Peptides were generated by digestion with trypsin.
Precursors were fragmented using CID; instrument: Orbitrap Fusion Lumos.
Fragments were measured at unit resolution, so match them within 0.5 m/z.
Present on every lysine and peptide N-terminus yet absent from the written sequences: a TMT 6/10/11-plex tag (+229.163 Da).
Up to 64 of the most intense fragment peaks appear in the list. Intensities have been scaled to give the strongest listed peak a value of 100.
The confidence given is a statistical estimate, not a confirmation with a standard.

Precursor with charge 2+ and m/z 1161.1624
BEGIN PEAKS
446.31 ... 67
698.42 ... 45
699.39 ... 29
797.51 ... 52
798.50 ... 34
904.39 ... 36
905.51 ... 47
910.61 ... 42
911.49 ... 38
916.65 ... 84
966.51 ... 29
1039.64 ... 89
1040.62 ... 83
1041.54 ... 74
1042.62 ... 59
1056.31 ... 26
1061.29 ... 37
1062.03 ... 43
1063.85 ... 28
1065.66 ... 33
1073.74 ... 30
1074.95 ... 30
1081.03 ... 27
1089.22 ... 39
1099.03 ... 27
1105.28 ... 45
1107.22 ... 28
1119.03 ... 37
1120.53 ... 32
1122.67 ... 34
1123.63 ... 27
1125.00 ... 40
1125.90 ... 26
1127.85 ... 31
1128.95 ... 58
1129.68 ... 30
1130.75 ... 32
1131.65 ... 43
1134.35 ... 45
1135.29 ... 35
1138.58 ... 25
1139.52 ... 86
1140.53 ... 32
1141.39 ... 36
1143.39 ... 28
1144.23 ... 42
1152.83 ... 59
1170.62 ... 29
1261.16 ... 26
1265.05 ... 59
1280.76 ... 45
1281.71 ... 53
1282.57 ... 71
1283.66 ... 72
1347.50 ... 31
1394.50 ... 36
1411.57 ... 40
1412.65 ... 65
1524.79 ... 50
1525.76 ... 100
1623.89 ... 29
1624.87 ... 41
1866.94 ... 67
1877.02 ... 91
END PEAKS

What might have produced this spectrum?
LINQVLELQHTLEDLSAR 99%

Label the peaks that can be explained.
446.31 y4, 698.42 b4, 797.51 b5, 798.50 b5 iso1, 904.39 y8, 910.61 b6, 1039.64 b7, 1041.54 y9, 1042.62 y9 iso1, 1280.76 b9, 1282.57 y11, 1283.66 y11 iso1, 1411.57 y12, 1524.79 y13, 1623.89 y14

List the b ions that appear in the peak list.
b4, b5, b6, b7 and b9.

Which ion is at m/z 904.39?
m/z 904.39, ion y8, the last 8 residues (TLEDLSAR), charge 1+.

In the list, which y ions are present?
y4, y8, y9, y11, y12, y13 and y14.

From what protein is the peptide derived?
Short coiled-coil protein (SCOC, Q9UIL1), residues 100 to 117.